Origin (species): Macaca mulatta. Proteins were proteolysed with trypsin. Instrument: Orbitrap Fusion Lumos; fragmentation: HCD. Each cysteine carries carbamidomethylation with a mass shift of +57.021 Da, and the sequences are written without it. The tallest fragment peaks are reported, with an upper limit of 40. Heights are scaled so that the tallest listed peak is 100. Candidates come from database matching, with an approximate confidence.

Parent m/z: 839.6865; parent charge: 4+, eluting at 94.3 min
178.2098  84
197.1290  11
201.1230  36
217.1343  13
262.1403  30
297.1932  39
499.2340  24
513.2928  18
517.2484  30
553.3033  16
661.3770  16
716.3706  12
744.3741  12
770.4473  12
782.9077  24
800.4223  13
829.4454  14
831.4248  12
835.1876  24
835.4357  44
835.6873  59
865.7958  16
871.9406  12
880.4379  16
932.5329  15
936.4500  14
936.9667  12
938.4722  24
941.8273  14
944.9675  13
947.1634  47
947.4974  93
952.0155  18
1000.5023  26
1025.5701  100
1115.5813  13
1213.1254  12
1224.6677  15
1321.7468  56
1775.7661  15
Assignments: {"y2+": 262.1403, "y4+": 553.3033, "y5+": 716.3706, "y6+": 829.4454, "y8+": 1025.5701, "y8++": 513.2928, "y11+": 1321.7468, "y11++": 661.3770, "y13++": 800.4223, "y16++": 952.0155, "y22+++": 865.7958, "y24+++": 947.1634, "y25+++": 1000.5023, "b4+": 517.2484, "b10+": 1224.6677, "b16++": 936.4500, "b4-H2O+": 499.2340, "a2+": 201.1230, "prec-H2O++++": 835.1876, "prec-NH3++++": 835.4357, "internal PV": 197.1290, "internal PAK": 297.1932, "prec-NH3++++ isotope": 835.6873, "y24+++ isotope": 947.4974}
Call: EVKCPFPLRPDNGFVN(deam)YPAKPVLYYKDK
Certainty: likely
Not ruled out: EVKCPFPLRPDN(deam)GFVNYPAKPVLYYKDK, unlikely
Source protein: Beta-2-glycoprotein 1 (EGK_08894, G7NJA8)
Residues: 202-229
Measured neutral mass: 3354.717 Da